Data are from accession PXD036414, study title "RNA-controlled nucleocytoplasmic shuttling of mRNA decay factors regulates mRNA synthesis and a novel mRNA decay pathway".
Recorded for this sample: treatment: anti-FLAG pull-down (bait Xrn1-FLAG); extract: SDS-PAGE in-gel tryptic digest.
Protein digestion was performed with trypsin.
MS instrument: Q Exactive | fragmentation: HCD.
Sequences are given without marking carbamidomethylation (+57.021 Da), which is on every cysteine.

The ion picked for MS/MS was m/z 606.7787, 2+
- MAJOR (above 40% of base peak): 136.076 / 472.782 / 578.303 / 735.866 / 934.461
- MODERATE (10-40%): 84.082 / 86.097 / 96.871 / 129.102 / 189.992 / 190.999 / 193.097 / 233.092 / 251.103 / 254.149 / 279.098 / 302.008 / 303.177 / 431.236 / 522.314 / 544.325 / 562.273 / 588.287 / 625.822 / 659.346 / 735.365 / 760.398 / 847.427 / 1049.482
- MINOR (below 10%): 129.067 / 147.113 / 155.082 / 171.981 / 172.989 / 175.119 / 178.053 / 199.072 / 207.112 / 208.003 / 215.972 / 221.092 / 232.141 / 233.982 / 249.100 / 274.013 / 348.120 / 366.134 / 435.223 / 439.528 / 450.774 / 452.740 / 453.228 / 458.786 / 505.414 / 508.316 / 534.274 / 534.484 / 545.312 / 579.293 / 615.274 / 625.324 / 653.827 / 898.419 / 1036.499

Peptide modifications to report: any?
None to report.

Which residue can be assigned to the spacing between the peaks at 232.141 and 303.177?
The gap comes to 71.036. The residue that fits is alanine (A), residue mass 71.037.

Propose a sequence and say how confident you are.
YDSSTDLQAGR (very high)

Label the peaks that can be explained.
86.097 = L/I immonium, 136.076 = Y immonium, 175.119 = y_1, 232.141 = y_2, 251.103 = a_2, 279.098 = b_2, 303.177 = y_3, 348.120 = b_3-H2O, 366.134 = b_3, 431.236 = y_4, 544.325 = y_5, 659.346 = y_6, 760.398 = y_7, 847.427 = y_8, 934.461 = y_9, 1049.482 = y_10